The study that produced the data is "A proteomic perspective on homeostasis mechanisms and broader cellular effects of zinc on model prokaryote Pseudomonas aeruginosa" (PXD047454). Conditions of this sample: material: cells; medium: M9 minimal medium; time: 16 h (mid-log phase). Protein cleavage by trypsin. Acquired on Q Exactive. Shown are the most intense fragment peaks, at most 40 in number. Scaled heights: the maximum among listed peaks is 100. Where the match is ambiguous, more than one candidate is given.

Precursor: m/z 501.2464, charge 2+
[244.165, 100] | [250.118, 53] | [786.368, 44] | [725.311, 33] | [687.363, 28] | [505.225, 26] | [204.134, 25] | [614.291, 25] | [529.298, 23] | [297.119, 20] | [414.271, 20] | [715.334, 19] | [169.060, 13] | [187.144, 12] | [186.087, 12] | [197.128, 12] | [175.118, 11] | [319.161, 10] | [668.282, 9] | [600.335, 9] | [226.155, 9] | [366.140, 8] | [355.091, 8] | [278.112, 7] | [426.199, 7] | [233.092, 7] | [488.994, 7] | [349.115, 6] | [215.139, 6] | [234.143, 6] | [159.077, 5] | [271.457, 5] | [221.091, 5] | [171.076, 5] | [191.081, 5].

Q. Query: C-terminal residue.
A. Lysine [K].

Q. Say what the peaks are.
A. 244.17 (y2 +PK), 414.27 (y4 +GL), 529.30 (y5 +D), 600.34 (y6 +A), 687.36 (y7 +S), 226.16 (y2-H2O), 169.06 (b2-H2O), 297.12 (b3-H2O), 159.08 (a2)

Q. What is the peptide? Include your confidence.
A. EGQSADGLPK - 99%